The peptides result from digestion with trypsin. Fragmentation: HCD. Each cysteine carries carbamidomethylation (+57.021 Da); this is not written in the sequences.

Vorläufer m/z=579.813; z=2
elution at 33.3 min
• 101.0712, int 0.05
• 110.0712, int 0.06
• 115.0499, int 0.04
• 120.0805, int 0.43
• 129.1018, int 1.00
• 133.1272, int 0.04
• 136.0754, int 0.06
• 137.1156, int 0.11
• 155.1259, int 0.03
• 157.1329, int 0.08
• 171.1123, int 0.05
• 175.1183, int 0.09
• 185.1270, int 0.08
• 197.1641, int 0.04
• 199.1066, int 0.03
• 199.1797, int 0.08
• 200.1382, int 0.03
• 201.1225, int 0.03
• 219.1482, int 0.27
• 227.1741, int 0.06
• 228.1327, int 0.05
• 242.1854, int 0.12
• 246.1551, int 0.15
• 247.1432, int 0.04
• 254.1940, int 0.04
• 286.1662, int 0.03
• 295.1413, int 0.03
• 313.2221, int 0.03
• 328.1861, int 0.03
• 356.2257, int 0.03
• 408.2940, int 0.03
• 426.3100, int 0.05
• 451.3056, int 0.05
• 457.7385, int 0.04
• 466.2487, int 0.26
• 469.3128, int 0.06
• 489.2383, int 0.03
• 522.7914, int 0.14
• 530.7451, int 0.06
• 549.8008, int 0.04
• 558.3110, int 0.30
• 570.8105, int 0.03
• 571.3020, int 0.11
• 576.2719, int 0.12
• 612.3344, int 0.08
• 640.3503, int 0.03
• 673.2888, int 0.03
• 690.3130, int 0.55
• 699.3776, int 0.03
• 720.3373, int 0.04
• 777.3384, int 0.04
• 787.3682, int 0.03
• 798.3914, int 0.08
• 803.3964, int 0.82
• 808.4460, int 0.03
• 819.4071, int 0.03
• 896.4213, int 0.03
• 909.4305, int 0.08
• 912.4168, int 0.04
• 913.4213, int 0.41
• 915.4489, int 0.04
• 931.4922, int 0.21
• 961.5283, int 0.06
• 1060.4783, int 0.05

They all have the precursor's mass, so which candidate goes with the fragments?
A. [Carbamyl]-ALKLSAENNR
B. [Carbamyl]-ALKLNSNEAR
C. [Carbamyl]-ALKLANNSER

Answer: B
Match counts for b and y ions: 10 for A, 13 for B and 10 for C.

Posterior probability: 99%
Peak labels: 115.0499 is b1, 175.1183 is y1, 200.1382 is a2, 228.1327 is b2, 246.1551 is y2, 356.2257 is b3, 451.3056 is b4-H2O, 457.7385 is y8-NH3++, 466.2487 is y8++, 469.3128 is b4, 489.2383 is y4, 522.7914 is y9++, 570.8105 is parent-H2O++, 571.3020 is parent-NH3++, 576.2719 is y5, 673.2888 is y6-NH3, 690.3130 is y6, 803.3964 is y7, 931.4922 is y8